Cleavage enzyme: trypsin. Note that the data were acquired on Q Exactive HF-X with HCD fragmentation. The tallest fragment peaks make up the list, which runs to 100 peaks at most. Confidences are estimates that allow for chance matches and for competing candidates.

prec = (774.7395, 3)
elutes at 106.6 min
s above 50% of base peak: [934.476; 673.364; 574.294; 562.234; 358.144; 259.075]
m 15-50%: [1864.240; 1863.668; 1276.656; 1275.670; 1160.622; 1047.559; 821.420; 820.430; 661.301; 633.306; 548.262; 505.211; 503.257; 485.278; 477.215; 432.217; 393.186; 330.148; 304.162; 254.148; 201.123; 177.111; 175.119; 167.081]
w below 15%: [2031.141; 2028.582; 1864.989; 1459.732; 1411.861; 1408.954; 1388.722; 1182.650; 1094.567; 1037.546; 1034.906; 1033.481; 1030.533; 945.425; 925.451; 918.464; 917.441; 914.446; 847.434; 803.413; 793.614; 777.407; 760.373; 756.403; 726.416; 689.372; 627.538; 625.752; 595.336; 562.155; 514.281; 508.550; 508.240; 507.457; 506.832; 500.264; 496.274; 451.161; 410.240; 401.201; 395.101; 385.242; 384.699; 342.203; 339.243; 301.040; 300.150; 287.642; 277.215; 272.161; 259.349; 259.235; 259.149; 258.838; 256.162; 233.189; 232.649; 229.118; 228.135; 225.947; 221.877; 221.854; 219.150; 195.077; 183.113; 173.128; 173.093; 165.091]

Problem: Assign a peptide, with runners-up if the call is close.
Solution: Q(deam)MVFGVVTAIDLLNFVAAQER
Confidence in the match: 0.95

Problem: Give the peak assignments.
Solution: 175.119 is y1 | 304.162 is y2 | 432.217 is y3 | 503.257 is y4 | 574.294 is y5 | 673.364 is y6 | 820.430 is y7 | 1160.622 is y10 | 934.476 is b9 | 1047.559 is b10 | 1275.670 is b12 | 803.413 is y7-NH3 | 917.441 is b9-NH3 | 1030.533 is b10-NH3 | 254.148 is int VTA-H2O | 272.161 is int VTA | 342.203 is int IDL | 385.242 is int VTAI | 401.201 is int TAID

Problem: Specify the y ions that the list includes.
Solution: y1, y2, y3, y4, y5, y6, y7 and y10.